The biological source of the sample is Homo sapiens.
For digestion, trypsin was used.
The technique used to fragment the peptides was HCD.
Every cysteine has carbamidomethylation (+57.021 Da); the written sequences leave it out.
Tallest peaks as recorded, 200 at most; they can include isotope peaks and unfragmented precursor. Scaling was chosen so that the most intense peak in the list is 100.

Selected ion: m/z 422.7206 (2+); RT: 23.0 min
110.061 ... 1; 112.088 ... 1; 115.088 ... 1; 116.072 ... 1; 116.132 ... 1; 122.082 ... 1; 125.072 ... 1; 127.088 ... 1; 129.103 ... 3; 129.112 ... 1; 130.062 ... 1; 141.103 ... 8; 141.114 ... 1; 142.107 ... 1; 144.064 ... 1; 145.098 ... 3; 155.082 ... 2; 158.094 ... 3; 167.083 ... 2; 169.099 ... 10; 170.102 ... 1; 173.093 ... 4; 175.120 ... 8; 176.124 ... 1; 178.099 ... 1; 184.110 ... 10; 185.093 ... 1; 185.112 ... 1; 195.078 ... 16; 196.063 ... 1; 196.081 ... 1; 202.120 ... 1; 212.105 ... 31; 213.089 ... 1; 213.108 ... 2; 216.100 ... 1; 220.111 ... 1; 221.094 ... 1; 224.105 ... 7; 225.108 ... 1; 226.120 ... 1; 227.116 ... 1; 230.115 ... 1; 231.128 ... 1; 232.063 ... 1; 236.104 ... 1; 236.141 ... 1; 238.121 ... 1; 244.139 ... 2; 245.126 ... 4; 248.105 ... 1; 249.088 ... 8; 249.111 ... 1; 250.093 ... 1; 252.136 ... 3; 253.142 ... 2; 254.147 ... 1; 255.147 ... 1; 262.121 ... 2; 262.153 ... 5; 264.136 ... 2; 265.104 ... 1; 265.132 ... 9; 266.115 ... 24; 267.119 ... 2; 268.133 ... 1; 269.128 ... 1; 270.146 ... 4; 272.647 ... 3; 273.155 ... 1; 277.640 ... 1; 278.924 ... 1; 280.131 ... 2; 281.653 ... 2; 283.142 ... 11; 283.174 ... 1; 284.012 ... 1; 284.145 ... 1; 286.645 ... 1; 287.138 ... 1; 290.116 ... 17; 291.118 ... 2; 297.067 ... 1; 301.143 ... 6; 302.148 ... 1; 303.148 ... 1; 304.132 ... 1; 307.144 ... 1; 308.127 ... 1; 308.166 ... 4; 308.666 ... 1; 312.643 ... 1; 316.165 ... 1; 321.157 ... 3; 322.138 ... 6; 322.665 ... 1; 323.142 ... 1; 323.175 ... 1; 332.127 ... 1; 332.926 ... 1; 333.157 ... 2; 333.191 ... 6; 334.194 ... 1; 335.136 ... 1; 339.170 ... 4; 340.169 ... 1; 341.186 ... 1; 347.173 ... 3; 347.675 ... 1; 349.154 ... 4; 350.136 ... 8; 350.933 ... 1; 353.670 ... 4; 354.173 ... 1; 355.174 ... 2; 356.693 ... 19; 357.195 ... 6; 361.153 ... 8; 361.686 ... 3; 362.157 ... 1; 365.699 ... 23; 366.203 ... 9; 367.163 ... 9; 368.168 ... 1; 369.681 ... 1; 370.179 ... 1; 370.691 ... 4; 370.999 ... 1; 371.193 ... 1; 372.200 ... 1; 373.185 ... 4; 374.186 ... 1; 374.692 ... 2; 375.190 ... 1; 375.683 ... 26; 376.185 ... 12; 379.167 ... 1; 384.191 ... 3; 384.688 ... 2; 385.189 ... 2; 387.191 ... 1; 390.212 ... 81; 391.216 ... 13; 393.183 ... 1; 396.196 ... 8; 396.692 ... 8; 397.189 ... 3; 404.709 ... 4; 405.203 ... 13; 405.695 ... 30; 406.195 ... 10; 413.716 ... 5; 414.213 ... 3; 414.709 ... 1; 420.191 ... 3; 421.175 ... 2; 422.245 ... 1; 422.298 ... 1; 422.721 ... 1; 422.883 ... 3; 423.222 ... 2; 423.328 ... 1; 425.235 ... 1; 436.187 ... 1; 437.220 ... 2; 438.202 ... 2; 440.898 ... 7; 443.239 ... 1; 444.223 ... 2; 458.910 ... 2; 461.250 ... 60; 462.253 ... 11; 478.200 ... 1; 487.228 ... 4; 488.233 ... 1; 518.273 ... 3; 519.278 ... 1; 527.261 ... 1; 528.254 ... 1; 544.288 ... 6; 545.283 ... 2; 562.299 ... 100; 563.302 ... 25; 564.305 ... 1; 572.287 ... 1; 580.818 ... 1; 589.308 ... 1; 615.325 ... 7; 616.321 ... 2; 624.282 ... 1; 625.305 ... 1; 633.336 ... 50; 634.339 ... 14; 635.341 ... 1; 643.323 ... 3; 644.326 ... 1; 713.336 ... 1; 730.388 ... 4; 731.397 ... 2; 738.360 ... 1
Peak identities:
imm(R-NH3) 112.09
int. PA-CO 141.10
int. PA-CO M+1 142.11
int. AT-CO 145.10
int. AT-H2O 155.08
y1-NH3+ 158.09
int. PA 169.10
int. PA M+1 170.10
int. AT 173.09
y1+ 175.12
y1+ M+1 176.12
a2+ 184.11
a2+ M+1 185.11
b2-NH3+ 195.08
b2-NH3+ M+1 196.08
b2+ 212.11
b2+ M+1 213.11
int. GAS 216.10
int. TAG 230.12
y5++ 231.13
y2-NH3+ 245.13
int. PAT-H2O 252.14
y2+ 262.15
b3-H2O+ 265.13
b3-NH3+ 266.12
b3-NH3+ M+1 267.12
int. PAT 270.15
y6-H2O++ 272.65
y6++ 281.65
b3+ 283.14
b3+ M+1 284.15
int. AGAS 287.14
y7-H2O++ 308.17
y7-H2O++ M+1 308.67
y3-NH3+ 316.17
y3+ 333.19
y3+ M+1 334.19
int. PATA 341.19
y8-H2O++ 356.69
y8-H2O++ M+1 357.20
y8++ 365.70
y8++ M+1 366.20
b4-NH3+ 367.16
b4-NH3+ M+1 368.17
y4-H2O+ 372.20
y4-NH3+ 373.19
y4-NH3+ M+1 374.19
b4+ 384.19
y4+ 390.21
y4+ M+1 391.22
prec-H2O++ 413.72
prec++ 422.72
b5-H2O+ 437.22
b5-NH3+ 438.20
y5-H2O+ 443.24
y5-NH3+ 444.22
y5+ 461.25
y5+ M+1 462.25
y6-H2O+ 544.29
y6+ 562.30
y6+ M+1 563.30
y6+ M+2 564.31
y7-H2O+ 615.33
y7+ 633.34
y7+ M+1 634.34
y7+ M+2 635.34
y8+ 730.39
y8+ M+1 731.40
Best hit: NPATAGASR
Conf.: confident, 99%
Modified residues: none; Theoretical neutral mass: 843.4199 Da; Mass error: +8.0 ppm; Measured neutral mass: 843.427 Da; Stretches of unproven order: none